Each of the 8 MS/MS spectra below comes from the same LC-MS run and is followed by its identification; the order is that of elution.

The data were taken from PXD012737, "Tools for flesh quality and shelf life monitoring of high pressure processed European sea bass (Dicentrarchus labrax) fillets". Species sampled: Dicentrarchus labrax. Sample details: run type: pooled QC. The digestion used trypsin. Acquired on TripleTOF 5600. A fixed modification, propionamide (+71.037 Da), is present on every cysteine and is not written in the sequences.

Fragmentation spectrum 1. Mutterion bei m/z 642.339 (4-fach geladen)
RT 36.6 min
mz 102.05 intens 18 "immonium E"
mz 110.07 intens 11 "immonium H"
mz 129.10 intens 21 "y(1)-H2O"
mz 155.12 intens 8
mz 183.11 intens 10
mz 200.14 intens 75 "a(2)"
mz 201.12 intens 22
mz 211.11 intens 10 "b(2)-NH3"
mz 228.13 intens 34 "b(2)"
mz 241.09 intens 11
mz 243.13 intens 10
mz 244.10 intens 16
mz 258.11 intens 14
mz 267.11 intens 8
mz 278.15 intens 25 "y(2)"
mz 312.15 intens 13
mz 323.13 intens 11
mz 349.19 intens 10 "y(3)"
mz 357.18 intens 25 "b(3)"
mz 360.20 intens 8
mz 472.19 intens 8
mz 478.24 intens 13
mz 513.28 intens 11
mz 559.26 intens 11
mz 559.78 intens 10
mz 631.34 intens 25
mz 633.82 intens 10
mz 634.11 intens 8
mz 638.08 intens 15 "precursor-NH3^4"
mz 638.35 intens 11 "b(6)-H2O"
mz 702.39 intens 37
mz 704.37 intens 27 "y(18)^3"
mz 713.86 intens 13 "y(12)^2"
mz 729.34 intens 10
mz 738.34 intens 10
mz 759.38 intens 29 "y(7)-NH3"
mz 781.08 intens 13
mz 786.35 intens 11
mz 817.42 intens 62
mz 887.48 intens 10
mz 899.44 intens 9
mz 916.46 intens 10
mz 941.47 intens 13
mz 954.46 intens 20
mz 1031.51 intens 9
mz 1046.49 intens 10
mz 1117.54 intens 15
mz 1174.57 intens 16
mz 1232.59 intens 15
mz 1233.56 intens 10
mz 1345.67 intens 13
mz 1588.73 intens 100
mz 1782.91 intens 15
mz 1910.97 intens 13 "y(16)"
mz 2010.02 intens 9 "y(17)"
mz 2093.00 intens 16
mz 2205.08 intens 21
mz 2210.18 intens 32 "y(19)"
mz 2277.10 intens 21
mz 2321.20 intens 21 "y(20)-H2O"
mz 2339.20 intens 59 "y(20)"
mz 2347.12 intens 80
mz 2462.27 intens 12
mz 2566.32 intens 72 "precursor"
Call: NLEVTVKDLQHRLDEAENLAMK (fairly confident)
Share of listed intensity explained: 40%

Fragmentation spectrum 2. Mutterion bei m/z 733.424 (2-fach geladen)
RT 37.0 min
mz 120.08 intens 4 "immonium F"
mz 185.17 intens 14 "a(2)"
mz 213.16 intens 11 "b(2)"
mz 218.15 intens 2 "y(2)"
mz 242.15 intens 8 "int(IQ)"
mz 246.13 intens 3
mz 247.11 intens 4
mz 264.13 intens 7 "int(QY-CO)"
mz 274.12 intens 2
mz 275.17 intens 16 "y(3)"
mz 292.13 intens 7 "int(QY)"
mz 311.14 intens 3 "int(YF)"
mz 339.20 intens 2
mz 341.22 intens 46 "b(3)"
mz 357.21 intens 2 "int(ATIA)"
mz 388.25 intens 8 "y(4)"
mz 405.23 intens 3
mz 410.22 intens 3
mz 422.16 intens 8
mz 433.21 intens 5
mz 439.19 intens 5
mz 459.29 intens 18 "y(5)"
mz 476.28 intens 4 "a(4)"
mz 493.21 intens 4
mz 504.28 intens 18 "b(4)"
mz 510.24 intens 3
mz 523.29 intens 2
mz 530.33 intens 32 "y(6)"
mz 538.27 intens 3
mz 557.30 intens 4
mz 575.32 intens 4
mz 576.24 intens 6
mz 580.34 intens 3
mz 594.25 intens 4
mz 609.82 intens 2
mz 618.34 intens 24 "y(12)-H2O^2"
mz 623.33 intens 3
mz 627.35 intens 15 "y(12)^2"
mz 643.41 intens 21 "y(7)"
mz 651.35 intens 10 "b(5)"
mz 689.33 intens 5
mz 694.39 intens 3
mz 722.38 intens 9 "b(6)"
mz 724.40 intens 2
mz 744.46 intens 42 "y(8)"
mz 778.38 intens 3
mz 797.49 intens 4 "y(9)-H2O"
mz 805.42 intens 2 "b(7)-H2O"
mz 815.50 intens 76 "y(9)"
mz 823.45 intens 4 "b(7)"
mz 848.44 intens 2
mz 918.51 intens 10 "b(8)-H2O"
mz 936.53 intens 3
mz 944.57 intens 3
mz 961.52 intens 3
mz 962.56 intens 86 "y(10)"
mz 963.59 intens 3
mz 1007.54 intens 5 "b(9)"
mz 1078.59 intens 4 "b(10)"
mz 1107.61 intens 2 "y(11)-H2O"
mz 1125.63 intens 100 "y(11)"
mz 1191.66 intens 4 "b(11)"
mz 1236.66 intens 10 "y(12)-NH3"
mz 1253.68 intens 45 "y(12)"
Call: VIQYFATIAAIGAK (confident)
Share of listed intensity explained: 87%

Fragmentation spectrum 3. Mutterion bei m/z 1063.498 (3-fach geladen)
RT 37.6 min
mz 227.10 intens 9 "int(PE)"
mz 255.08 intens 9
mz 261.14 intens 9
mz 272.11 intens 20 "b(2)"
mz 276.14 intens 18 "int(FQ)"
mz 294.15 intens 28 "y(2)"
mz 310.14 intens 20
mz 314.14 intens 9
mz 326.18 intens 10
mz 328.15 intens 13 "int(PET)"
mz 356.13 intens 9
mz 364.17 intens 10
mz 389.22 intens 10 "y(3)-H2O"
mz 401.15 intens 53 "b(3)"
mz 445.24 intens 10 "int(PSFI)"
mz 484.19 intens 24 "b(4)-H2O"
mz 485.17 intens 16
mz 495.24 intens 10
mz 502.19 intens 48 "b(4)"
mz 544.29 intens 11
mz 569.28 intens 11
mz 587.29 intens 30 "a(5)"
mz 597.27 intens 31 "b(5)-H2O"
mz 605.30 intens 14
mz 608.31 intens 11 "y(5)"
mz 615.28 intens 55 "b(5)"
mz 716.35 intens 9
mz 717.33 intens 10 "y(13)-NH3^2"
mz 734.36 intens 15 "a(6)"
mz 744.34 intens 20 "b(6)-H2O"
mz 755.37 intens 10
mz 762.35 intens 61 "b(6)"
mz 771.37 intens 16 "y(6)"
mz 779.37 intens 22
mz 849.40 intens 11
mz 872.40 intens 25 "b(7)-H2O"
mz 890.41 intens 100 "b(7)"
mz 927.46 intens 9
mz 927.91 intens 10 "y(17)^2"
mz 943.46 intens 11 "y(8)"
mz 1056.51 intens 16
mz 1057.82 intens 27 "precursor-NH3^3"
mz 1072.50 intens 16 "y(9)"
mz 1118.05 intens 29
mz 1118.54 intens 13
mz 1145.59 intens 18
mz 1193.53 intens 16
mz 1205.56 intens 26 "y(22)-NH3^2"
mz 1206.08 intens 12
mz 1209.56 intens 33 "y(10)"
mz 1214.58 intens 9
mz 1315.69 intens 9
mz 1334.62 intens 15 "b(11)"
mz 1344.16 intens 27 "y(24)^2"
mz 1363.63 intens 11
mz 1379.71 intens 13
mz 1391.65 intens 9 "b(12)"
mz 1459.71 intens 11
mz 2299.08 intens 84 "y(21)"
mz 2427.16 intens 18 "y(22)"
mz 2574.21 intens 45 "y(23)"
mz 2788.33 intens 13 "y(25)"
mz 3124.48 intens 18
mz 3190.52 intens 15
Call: CPETLFQPSFIGMESAGIHETAYNSIM(ox)K (confident)
Share of listed intensity explained: 71%

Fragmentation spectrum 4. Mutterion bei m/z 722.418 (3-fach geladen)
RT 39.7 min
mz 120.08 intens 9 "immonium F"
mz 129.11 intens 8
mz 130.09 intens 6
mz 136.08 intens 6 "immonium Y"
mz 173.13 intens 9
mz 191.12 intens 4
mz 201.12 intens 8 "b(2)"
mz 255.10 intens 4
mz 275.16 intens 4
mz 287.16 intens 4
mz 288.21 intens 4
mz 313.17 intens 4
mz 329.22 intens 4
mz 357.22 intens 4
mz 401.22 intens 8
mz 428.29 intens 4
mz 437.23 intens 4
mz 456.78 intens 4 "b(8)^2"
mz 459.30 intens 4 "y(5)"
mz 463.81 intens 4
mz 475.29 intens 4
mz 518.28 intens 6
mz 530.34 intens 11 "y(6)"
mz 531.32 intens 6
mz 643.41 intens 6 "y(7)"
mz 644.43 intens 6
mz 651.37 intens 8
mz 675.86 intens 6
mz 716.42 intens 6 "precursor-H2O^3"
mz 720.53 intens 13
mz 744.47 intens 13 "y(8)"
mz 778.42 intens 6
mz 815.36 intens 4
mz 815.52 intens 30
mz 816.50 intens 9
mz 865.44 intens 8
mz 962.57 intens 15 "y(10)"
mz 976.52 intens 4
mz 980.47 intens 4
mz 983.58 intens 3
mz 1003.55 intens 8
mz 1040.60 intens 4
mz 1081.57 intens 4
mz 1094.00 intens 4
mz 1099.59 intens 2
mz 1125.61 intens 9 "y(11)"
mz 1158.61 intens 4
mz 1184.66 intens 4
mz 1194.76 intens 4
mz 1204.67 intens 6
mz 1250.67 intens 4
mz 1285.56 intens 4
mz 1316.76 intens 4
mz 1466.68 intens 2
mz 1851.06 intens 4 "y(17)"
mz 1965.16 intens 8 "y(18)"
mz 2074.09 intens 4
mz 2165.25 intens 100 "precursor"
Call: TVNTKRVIQYFATIAAIGAK (fairly confident)
Share of listed intensity explained: 45%

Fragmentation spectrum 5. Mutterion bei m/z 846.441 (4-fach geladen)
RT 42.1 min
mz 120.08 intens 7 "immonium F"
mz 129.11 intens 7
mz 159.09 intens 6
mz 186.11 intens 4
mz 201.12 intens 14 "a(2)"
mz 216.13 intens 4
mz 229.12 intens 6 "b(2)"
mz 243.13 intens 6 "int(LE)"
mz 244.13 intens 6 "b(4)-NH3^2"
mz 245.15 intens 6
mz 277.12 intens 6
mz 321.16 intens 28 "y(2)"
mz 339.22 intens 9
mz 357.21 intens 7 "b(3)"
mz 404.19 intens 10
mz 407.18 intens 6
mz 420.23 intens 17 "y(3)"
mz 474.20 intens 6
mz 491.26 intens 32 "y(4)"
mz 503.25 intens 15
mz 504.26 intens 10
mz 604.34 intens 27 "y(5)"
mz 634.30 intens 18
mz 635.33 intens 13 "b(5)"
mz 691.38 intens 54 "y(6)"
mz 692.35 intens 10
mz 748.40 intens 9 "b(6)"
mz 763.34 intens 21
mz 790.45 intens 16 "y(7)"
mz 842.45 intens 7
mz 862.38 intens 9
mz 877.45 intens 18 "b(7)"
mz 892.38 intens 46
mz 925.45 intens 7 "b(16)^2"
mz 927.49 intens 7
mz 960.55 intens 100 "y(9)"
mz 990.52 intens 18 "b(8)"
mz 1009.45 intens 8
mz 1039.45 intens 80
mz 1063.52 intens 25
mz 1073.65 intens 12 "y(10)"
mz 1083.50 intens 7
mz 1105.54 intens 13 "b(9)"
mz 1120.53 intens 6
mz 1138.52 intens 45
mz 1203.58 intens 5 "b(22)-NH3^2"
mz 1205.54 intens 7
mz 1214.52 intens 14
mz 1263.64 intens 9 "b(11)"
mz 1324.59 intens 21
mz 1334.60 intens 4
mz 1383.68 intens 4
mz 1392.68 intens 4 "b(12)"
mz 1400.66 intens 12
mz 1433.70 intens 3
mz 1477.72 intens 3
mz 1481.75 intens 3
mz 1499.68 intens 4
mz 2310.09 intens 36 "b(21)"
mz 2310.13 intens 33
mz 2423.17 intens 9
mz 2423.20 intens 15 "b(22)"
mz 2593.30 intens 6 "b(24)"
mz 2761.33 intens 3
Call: IDKFMLELDGTENKSQFGANAILGVSLAVCK (confident)
Share of listed intensity explained: 49%

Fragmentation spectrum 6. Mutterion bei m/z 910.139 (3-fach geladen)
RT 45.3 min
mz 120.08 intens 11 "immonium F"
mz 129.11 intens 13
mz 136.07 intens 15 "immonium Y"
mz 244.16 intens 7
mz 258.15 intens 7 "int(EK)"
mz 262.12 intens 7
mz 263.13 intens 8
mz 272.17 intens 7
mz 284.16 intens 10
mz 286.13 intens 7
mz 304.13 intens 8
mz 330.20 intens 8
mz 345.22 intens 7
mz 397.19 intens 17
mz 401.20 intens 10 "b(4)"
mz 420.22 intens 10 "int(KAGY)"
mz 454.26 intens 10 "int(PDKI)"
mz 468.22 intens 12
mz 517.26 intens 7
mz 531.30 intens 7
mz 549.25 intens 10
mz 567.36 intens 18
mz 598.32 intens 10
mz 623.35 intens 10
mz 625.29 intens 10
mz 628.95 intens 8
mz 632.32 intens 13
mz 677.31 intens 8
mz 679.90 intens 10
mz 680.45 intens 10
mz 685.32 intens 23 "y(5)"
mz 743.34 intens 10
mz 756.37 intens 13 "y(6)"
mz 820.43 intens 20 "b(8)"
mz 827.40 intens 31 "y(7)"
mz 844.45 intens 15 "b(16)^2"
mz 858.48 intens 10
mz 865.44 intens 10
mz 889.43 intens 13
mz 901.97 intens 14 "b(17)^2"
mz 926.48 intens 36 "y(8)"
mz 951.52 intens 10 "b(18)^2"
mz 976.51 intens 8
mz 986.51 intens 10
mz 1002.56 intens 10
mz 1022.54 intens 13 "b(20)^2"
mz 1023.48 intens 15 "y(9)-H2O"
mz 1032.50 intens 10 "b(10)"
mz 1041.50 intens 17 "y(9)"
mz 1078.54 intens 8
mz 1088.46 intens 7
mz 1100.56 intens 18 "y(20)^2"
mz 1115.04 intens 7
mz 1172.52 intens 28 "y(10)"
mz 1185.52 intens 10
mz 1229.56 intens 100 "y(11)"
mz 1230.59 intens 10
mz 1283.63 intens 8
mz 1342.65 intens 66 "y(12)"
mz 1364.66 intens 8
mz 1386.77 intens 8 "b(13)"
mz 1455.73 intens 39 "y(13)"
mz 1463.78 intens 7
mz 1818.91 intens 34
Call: SAIEKAGYPDKIIIGMDVAASEFFR (confident)
Share of listed intensity explained: 57%

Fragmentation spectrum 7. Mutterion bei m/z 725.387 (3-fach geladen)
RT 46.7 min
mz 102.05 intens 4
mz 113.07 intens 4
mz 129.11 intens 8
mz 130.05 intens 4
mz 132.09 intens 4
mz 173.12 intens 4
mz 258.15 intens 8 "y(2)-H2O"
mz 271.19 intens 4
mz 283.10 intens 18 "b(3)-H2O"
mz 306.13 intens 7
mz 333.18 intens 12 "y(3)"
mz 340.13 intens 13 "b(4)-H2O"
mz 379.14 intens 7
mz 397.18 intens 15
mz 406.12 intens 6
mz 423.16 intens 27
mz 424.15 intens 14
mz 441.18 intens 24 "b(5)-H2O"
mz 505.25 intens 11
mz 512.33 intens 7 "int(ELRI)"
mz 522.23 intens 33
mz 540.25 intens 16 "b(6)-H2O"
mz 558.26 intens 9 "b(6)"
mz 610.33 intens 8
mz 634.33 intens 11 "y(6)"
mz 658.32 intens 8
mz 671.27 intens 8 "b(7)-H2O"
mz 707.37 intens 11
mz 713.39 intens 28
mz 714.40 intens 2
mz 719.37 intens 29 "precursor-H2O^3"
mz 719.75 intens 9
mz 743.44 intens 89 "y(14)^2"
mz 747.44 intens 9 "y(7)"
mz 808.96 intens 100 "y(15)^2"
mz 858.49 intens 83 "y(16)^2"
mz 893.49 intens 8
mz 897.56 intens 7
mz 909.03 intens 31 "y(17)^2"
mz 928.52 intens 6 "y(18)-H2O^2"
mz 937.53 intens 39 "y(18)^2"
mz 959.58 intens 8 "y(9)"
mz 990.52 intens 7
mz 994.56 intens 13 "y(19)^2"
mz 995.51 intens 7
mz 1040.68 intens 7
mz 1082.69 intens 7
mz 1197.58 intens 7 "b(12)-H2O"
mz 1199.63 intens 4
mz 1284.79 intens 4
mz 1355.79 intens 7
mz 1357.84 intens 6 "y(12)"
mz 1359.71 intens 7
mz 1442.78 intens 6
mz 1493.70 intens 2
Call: EGNGTVMGAELRIVLSTLGEK (fairly confident)
Share of listed intensity explained: 65%

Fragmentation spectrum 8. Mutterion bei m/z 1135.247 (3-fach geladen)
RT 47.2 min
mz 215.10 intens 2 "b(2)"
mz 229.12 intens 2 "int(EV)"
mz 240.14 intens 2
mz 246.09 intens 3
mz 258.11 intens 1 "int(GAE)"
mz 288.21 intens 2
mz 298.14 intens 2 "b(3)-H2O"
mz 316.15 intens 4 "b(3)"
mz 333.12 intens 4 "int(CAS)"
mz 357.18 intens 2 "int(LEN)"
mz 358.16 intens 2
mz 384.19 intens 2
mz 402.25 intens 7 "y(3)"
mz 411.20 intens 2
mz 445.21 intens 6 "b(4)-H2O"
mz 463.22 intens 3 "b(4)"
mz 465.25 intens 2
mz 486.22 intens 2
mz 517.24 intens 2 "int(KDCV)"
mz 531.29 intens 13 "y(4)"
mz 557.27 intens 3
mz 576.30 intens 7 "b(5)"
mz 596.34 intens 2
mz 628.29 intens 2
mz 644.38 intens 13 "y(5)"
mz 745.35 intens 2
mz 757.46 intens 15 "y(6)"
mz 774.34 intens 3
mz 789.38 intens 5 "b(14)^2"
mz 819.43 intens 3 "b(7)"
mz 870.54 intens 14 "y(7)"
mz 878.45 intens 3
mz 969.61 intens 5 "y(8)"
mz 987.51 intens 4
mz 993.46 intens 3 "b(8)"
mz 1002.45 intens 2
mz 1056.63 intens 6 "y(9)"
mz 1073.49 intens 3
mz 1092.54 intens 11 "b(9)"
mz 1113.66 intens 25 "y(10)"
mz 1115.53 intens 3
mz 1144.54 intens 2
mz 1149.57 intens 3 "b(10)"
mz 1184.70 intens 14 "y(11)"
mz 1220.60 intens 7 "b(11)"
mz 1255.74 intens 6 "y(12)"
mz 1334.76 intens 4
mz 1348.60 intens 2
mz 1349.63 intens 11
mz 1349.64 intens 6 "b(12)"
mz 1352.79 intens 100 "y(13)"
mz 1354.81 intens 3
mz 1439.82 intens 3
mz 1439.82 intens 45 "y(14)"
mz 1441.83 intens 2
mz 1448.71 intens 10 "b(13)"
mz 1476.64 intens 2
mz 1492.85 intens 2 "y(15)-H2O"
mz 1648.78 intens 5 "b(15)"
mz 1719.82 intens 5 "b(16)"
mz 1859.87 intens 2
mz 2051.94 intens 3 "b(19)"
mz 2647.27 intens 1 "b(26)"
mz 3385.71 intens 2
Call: DVTFLKDCVGAEVEAACASPAAGSVILLENLR (confident)
Share of listed intensity explained: 83%